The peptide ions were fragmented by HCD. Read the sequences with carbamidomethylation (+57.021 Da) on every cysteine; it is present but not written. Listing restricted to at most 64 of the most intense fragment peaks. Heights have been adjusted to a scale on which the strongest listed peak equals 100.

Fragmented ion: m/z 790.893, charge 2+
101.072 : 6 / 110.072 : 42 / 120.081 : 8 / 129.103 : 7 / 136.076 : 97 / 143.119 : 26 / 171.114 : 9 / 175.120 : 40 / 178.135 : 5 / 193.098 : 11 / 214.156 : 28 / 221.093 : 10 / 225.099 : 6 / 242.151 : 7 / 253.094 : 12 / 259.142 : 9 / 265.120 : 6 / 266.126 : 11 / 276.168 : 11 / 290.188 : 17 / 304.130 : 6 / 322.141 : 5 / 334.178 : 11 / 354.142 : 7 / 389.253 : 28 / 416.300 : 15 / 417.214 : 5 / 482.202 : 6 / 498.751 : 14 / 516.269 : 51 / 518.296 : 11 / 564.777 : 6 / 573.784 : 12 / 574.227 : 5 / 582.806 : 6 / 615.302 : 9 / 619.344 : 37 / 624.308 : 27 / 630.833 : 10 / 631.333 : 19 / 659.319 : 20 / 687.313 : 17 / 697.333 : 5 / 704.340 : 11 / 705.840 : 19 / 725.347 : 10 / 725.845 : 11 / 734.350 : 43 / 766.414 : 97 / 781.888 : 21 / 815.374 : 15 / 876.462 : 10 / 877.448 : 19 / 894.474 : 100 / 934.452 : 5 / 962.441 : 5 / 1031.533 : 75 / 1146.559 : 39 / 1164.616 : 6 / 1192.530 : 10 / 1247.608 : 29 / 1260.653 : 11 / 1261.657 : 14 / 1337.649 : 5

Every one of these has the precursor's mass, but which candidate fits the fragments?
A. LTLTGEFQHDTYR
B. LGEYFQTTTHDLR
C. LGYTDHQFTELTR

The answer is C. Matched b and y ions by option: 2 for A, 4 for B and 21 for C.

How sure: 0.99
Assignments:
101.072	Imm-Q
110.072	Imm-H
120.081	Imm-F
136.076	Imm-Y
143.119	a2
171.114	b2
175.120	y1
193.098	internal GY-28
221.093	internal GY
225.099	internal DH-28
253.094	internal DH
259.142	y2-17
265.120	internal YT
266.126	internal HQ
276.168	y2
304.130	internal GYT-18
322.141	internal GYT
334.178	b3
354.142	internal TDH
389.253	y3
417.214	b4-18
482.202	internal TDHQ
516.269	y8(2+)
518.296	y4
564.777	y9-18(2+)
573.784	y9(2+)
615.302	y10-18(2+)
619.344	y5
624.308	y10(2+)
659.319	a6
687.313	b6
697.333	y11-17(2+)
705.840	y11(2+)
725.347	y12-18(2+)
725.845	y12-17(2+)
734.350	y12(2+)
766.414	y6
781.888	parent-18(2+)
815.374	b7
876.462	y7-18
877.448	y7-17
894.474	y7
934.452	a8
962.441	b8
1031.533	y8
1146.559	y9
1192.530	b10
1247.608	y10